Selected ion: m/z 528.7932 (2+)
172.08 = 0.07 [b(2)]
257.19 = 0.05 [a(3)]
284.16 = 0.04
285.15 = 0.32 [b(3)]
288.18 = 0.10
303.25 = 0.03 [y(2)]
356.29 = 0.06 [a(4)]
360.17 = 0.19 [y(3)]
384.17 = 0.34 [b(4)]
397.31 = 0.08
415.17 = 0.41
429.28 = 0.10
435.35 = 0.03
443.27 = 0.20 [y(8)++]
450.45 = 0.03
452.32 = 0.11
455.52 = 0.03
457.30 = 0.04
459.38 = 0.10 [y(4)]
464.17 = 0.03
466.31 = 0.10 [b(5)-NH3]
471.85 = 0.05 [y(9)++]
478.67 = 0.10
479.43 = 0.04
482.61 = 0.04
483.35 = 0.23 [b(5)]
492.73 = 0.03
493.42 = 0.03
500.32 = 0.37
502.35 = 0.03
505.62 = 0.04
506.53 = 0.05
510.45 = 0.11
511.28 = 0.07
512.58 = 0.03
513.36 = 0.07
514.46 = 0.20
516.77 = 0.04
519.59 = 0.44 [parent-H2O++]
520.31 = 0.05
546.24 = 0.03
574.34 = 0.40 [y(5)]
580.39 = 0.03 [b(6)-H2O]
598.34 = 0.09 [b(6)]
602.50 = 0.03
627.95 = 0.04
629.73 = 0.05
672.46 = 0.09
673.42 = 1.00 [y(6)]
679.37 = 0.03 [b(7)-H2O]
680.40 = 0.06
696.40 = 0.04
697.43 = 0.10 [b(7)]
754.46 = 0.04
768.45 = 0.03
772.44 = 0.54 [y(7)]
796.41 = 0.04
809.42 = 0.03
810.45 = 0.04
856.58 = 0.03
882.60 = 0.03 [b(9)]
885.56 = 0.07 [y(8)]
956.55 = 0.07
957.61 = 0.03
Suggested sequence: [Carbamidomethyl]-GGLVVDVGQR
How sure: 60%
Could also be: -
Observed mass: 1055.572 Da

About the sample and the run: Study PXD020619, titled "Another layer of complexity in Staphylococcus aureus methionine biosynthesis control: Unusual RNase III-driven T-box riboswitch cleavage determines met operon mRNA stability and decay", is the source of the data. This sample is of Staphylococcus aureus subsp. aureus str. Newman origin. Recorded for this sample: strain: Newman; material: cells; medium: chemically defined medium without methionine; treatment: methionine addition after methionine deprivation; dose: 10 mM methionine; time: 240 min after methionine addition; method: Orbitrap Elite, label-free. Cleaved with trypsin. The spectra were recorded with CID fragmentation. Fragment m/z values are accurate only to about 0.5.